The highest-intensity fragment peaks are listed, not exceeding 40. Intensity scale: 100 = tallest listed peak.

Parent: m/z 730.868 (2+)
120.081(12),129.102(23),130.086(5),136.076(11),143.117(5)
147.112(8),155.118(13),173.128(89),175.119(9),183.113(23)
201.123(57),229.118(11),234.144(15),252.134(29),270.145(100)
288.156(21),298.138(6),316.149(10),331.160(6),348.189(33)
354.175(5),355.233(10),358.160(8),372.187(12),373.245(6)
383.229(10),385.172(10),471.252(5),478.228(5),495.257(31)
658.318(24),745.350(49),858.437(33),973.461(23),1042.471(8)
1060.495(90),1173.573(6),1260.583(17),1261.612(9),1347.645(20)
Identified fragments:
270.145	b3-18
1060.495	y9
173.128	a2
201.123	b2
745.350	y6
858.437	y7
348.189	y3
495.257	y4
658.318	y5
973.461	y8
183.113	b2-18
129.102	y1-18
288.156	b3
1347.645	y12
234.144	y2
120.081	immonium F
229.118	internal DL
136.076	immonium Y
383.229	b4-18
316.149	internal ISD
147.112	y1
298.138	internal ISD-18
1173.573	y10
331.160	y3-17
130.086	y1-17
478.228	y4-17
Ranking:
1) ISSISDLSYFNSK, probability 0.99
Mods: none
Molecular formula: C65H101N15O23
Calculated mass: 1459.7195 Da
Explained intensity: 83%
Bond coverage: 12 of 12
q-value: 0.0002
Observed mass: 1459.721 Da
Order taken from the database: none

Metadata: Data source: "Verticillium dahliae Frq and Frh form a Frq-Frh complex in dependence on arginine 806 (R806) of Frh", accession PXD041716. Sample source (organism): Verticillium dahliae JR2. Mycelia grown 2 days in simulated xylem medium in light; GFP-trap pull-down; chloroform-methanol extraction; trypsin digestion with RapiGest; StageTip cleanup; LC-MS/MS on Q Exactive HF (HCD); MaxQuant/Perseus label-free analysis. Sample conditions: strain: JR2; material: mycelium; medium: simulated xylem medium; time: 2 days; extract: GFP pull-down eluate. The protease here was trypsin. Mass spectrometer used: Q Exactive HF. Peaks come from MaxQuant's processed lists, in which most multiply charged fragments are given as 1+.